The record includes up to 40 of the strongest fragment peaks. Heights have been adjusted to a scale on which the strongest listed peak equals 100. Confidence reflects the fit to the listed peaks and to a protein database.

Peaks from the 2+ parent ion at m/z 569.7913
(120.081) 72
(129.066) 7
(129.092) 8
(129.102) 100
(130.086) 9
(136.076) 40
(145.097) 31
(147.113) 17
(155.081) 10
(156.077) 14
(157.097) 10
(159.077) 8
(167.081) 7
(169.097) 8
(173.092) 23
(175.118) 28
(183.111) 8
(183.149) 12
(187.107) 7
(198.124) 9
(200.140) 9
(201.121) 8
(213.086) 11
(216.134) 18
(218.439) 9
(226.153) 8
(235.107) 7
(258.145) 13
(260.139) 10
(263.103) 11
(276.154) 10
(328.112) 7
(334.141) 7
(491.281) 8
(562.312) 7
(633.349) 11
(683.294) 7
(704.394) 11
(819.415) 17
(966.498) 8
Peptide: TAFDAAASKEK
Probability: 0.99
Formula: C49H79N13O18
Theoretical neutral mass: 1137.5666 Da
Error: +1.3 ppm
Explained intensity: 57%
Neutral mass: 1137.568 Da
Fragment annotation: 120.08 immonium F, 129.10 y(1)-H2O, 130.09 y(1)-NH3, 145.10 a(2), 147.11 y(1), 155.08 b(2)-H2O, 173.09 b(2), 258.15 y(2)-H2O, 276.15 y(2), 334.14 internal AFD, 491.28 y(4), 562.31 y(5), 633.35 y(6), 704.39 y(7), 819.42 y(8), 966.50 y(9)

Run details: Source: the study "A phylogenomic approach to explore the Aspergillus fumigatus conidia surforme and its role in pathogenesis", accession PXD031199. Experimental condition: material: conidial surface peptides (trypsin shaving); medium: potato dextrose agar. Peptides were produced with trypsin as the protease. MS used: Q Exactive HF.